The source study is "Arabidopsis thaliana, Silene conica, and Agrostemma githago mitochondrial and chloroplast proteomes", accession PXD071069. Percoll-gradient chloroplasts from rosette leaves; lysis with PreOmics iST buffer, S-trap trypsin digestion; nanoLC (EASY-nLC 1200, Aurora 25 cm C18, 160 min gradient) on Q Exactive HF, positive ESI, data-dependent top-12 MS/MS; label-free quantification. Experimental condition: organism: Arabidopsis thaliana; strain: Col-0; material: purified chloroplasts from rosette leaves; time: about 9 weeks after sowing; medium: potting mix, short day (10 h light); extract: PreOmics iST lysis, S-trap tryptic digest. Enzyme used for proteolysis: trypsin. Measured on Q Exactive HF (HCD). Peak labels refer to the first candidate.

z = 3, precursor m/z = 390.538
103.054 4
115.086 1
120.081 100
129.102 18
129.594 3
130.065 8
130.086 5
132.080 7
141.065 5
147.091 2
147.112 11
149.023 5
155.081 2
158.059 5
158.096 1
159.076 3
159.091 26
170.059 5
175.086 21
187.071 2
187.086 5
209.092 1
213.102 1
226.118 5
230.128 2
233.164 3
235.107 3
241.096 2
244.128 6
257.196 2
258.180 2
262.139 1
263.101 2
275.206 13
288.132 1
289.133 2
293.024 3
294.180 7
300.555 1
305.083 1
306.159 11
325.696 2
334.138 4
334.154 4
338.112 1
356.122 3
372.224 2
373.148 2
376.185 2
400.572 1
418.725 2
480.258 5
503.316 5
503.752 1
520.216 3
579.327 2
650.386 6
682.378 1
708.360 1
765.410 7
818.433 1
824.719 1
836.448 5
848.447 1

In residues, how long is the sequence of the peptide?
Length: 9 residues.

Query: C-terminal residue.
Lysine (K).

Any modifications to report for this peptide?
No, nothing to report.

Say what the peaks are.
147.11: y1 +K
275.21: y2 +K
503.32: y4 +ID
650.39: y5 +F
325.70: y5(2+)
765.41: y6 +D
836.45: y7 +A
418.73: y7(2+)
334.15: b2 +FW
520.22: b4 +AD
129.10: y1-18
130.09: y1-17
257.20: y2-18
258.18: y2-17
129.59: y2-17(2+)
372.22: y3-18
818.43: y7-18
306.16: a2
159.08: internal AD-28
187.07: internal AD
235.11: internal DF-28
244.13: internal DK
263.10: internal DF
334.14: internal ADF
373.15: internal WAD
376.19: internal DFI
120.08: imm F
159.09: imm W

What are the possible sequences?
FWADFIDKK [0.98]

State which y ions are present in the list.
y1, y2, y4, y5, y6 and y7.

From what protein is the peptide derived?
Glutathione S-transferase U19 (GSTU19, Q9ZRW8, Arabidopsis thaliana), residues 97 to 105; the same sequence is also encoded elsewhere (other genes: 5).

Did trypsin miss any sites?
1, namely after K8.

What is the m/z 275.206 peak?
m/z 275.206 is labelled y2, which refers to the last 2 residues (KK), charge 1+.